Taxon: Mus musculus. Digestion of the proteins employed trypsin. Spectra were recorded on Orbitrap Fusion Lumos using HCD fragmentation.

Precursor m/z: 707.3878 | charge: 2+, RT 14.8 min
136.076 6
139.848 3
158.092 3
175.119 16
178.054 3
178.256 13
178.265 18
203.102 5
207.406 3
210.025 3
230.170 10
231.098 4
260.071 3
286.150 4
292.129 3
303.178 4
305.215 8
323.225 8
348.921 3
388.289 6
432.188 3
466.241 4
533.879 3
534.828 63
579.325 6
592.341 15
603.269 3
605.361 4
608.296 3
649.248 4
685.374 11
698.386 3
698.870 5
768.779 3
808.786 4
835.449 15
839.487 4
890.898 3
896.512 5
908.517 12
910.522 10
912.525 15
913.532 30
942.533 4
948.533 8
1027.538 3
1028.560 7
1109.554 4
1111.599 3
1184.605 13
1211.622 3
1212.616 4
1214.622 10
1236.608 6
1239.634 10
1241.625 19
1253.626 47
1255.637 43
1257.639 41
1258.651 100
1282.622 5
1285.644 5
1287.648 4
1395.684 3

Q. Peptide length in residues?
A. 9 amino acid residues.

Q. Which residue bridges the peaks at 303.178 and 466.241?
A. The observed gap, 163.063, agrees with the residue mass of tyrosine (Y), 163.063.

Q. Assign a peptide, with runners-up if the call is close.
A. TEDGK[+304.2071]IYQR - very strong, 99%

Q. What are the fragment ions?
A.
* 136.076 = Imm-Y
* 158.092 = y1-17
* 175.119 = y1
* 203.102 = a2
* 231.098 = b2
* 286.150 = y2-17
* 303.178 = y2
* 305.215 = intact tag
* 466.241 = y3
* 534.828 = y6^2+
* 579.325 = y4
* 592.341 = y7^2+
* 605.361 = int. DGK[+304.2071]
* 698.386 = p-18^2+
* 698.870 = p-17^2+
* 835.449 = b5
* 948.533 = b6
* 1111.599 = b7

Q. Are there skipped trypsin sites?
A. Cleavage did not occur after K5; the total is 1.